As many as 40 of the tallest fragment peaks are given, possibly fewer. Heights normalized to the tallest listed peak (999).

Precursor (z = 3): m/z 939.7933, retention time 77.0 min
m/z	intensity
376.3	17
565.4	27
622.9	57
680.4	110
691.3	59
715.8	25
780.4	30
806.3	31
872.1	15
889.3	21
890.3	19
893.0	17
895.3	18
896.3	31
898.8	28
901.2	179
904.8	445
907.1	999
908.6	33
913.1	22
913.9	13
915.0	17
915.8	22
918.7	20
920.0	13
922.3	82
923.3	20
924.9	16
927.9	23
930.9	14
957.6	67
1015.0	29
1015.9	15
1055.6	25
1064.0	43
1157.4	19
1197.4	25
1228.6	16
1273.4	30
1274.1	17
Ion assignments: 907.1 precursor-H3PO4^3 | 680.4 b8^2 | 957.6 b14-H3PO4^2 | 691.3 y4 | 622.9 b7^2 | 1064.0 b15^2 | 806.3 y5 | 780.4 b10^2 | 1015.0 b15-H3PO4^2 | 565.4 b6^2 | 715.8 b9^2 | 915.8 b13^2 | 889.3 y6-H3PO4
Rank 1: [TMT6plex]-DQALK[TMT6plex]DDDAETGLT[Phospho]DGEEK[TMT6plex]
Certainty: 65%
Competing matches: [TMT6plex]-DQALK[TMT6plex]DDDAET[Phospho]GLTDGEEK[TMT6plex] - 35%
Protein: Synaptotagmin-1 (Syt1, P46096); Location: 115-133; Neutral mass: 2816.358 Da

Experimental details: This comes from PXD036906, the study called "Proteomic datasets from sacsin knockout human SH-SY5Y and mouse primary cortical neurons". Organism(s): Mus musculus. The peptides result from digestion with trypsin. Fragmentation type: CID. Fragment masses are of low resolution, good to about 0.5 m/z.